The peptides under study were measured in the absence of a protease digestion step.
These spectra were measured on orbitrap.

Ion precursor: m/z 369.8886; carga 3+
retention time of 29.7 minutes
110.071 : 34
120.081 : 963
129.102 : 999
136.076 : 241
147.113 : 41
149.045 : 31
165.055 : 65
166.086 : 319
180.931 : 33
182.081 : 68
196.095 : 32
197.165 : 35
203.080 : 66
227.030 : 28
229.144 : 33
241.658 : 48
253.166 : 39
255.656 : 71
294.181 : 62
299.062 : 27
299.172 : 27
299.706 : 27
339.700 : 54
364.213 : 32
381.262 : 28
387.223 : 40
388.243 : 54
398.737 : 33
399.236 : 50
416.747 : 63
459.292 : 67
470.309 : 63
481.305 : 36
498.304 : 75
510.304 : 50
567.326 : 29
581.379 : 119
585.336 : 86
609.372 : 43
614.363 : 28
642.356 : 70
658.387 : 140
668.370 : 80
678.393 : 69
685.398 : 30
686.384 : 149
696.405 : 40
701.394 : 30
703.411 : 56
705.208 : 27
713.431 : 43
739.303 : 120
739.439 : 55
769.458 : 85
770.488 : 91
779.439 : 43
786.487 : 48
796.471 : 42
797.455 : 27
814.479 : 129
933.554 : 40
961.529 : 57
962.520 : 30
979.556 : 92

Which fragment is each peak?
166.09 y1 +F, 294.18 y2 +K, 979.56 y8, 713.43 b6, 814.48 b7 +T, 381.26 b3-NH3, 510.30 b4-NH3, 255.66 b4-NH3^2, 609.37 b5-NH3, 696.41 b6-NH3, 796.47 b7-H2O, 797.46 b7-NH3, 398.74 b7-H2O^2, 786.49 a7, 364.21 precursor-NH3^3, 399.24 int LRE, 498.30 int LREV, 120.08 Imm-F

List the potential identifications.
KLREVSTKF [firm]

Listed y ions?
y1, y2 and y8.

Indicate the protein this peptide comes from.
Utrophin (UTRN, P46939), residues 1423 to 1431.

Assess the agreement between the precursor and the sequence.
Calc. m/z 369.8889, error -0.7 ppm.